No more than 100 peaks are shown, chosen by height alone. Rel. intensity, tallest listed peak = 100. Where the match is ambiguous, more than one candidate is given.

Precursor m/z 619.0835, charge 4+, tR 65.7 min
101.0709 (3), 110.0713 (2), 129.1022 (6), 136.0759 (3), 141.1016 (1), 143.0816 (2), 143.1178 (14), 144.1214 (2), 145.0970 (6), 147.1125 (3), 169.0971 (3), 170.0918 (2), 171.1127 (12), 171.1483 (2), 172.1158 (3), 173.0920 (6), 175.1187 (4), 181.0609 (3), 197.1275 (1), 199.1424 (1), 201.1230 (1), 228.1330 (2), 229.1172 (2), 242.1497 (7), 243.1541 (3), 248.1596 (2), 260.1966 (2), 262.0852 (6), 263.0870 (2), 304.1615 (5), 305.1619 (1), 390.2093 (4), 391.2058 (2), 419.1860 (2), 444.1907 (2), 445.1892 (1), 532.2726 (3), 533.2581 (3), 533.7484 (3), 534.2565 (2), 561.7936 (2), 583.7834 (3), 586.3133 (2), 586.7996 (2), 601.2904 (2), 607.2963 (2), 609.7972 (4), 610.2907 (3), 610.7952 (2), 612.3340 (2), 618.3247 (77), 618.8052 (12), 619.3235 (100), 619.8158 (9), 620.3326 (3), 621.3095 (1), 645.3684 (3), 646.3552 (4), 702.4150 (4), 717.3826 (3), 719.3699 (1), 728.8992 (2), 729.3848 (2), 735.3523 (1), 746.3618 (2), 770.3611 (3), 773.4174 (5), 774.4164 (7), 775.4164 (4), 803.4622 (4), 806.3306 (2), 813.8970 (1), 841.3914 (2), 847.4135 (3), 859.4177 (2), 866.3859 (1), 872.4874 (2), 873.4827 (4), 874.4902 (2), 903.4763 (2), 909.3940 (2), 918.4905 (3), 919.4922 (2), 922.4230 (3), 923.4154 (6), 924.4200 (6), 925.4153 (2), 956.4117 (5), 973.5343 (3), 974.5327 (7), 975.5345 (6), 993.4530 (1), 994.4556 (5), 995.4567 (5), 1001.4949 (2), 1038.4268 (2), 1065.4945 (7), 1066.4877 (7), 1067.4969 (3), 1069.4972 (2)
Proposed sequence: TALAVSKGEKVEENVDTGANLVTK
Posterior probability: 90%
Modifications: none | Chemical formula: C105H181N29O39 | Theoretical neutral mass: 2472.3071 Da | Mass error: -0.9 ppm | Explained intensity: 7% | Neutral mass: 2472.305 Da
Peaks accounted for:
y(1)-H2O+	129.1022
a(2)+	145.0970
y(1)+	147.1125
b(2)+	173.0920
y(2)+	248.1596
y(7)+	702.4150
y(8)+	803.4622
y(9)+	918.4905
y(9)+ M+1	919.4922

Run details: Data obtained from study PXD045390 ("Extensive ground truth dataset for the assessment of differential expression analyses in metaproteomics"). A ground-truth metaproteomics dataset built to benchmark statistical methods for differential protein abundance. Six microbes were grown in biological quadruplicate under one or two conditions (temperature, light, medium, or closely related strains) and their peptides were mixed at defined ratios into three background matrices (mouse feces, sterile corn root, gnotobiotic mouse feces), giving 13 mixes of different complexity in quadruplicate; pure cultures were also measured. Digested with trypsin. Instrument: Orbitrap Exploris 480 (fragmentation by HCD).